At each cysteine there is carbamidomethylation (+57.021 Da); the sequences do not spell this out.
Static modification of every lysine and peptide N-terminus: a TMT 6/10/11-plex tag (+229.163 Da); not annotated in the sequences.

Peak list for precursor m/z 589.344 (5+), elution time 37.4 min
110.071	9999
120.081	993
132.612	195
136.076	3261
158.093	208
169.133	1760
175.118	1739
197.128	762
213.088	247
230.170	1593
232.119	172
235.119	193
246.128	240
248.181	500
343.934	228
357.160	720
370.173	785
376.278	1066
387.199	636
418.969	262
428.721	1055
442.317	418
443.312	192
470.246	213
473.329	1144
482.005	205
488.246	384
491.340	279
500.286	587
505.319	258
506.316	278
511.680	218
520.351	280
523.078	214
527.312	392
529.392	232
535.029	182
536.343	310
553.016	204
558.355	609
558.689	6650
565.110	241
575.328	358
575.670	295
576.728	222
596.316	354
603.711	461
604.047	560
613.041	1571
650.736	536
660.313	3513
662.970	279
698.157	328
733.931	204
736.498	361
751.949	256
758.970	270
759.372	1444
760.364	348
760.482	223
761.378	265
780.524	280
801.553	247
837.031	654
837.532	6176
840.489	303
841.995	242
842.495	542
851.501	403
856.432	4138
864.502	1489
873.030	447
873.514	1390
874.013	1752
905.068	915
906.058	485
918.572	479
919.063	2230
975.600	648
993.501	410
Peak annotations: 110.071: imm(H), 120.081: imm(F), 136.076: imm(Y), 158.093: y1-17, 169.133: int. PV-28, 175.118: y1, 197.128: int. PV, 213.088: int. PD, 230.170: cleaved tag, 235.119: int. HP, 357.160: int. PVC, 370.173: y3-17, 387.199: y3, 428.721: y7(2+), 442.317: b6(3+), 470.246: int. PVCL, 488.246: y8-18(2+), 491.340: b7(3+), 500.286: y4, 520.351: b8(3+), 529.392: b3(2+), 558.689: b9(3+), 613.041: b10(3+), 650.736: b11(3+), 660.313: y5, 662.970: b6(2+), 736.498: b7(2+), 759.372: y6, 837.532: b9(2+), 856.432: y7, 919.063: b10(2+), 975.600: b11(2+), 993.501: y8
Proposed peptide: LKKPVAFSDYIHPVCLPDR - 0.99
Modified residues: only the fixed ones; Theoretical neutral mass: 2941.6820 Da; Explained intensity: 72%; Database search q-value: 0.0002; Protein: Prothrombin (F2, P00734); Residues: 468-486

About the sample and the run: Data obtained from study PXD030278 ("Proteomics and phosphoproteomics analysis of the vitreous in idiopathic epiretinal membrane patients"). Sampled organism(s): Homo sapiens. Sample details: material: vitreous humor. Cleavage enzyme: trypsin. Fragmentation by HCD; spectra measured on Orbitrap Exploris 480.